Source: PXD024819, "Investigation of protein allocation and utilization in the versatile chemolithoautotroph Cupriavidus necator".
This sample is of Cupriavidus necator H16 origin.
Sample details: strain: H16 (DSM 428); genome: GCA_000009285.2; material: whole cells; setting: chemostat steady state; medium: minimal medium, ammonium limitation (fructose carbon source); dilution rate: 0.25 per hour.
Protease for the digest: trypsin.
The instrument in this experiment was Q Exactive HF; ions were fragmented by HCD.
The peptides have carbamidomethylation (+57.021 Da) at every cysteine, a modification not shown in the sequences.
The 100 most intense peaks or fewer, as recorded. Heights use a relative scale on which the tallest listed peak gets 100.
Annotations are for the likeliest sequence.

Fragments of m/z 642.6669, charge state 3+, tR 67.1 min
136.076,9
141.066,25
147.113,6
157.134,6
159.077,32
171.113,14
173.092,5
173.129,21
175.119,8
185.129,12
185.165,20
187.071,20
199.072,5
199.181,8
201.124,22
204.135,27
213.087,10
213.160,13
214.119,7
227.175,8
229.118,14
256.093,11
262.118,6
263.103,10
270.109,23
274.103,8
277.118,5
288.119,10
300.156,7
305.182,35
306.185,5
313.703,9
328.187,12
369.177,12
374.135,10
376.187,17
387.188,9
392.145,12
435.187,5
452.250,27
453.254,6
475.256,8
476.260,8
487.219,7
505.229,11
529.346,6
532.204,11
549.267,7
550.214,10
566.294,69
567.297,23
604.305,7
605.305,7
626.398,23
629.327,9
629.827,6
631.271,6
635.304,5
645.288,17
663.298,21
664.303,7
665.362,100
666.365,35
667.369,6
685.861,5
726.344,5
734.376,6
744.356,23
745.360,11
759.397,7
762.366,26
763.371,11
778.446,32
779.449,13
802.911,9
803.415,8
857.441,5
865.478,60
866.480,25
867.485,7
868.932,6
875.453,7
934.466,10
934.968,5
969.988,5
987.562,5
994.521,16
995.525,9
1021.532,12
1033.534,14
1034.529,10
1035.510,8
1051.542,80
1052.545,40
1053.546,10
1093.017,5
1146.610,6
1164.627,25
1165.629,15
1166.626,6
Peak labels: 665.362 y6, 1051.542 y10, 566.294 y5, 865.478 y8, 1052.545 y10 isotope, 305.182 y3, 666.365 y6 isotope, 159.077 b2, 778.446 y7, 452.250 y4, 204.135 y2, 762.366 b7, 1164.627 y11, 141.066 b2-H2O, 866.480 y8 isotope, 744.356 b7-H2O, 270.109 b3-H2O, 567.297 y5 isotope, 201.124 SL internal, 173.129 SL-CO internal, 663.298 b6, 185.165 LV-CO internal, 187.071 GE internal, 376.187 FDL internal, 645.288 b6-H2O, 994.521 y9, 1165.629 y11 isotope, 229.118 DL internal, 1033.534 y10-H2O, 171.113 IG internal, 779.449 y7 isotope, 213.160 LV internal, 328.187 DLV internal, 392.145 EFD internal, 745.360 b7-H2O isotope, 532.204 b5-H2O, 763.371 b7 isotope, 505.229 EFDL internal, 256.093 GES-H2O internal, 263.103 FD internal, 550.214 b5, 1053.546 y10 2nd isotope, 374.135 EFD-H2O internal, 288.119 b3, 1034.529 y10-H2O isotope, 995.525 y9 isotope, 387.188 IGES internal, 274.103 GES internal, 475.256 FDLV internal, 549.267 y5-NH3, 875.453 b8, 867.485 y8 2nd isotope, 664.303 b6 isotope, 300.156 IGE internal, 214.119 VN internal, 147.113 y1, 262.118 NF internal, 453.254 y4 isotope, 1146.610 y11-H2O, 1166.626 y11 2nd isotope, 734.376 a7, 667.369 y6 2nd isotope, 435.187 b4, 277.118 EF internal, 635.304 a6, 857.441 b8-H2O, 306.185 y3 isotope
Sequence: GTEFDLVIGESLVNFTGK
How sure: secure
Competing matches: -
Modifications: none
Chemical formula: C87H136N20O29
Error: +0.3 ppm
Cleavages seen: 16 of 17
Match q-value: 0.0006
Protein's organism: Cupriavidus necator
Stretches of unproven order: G1-T2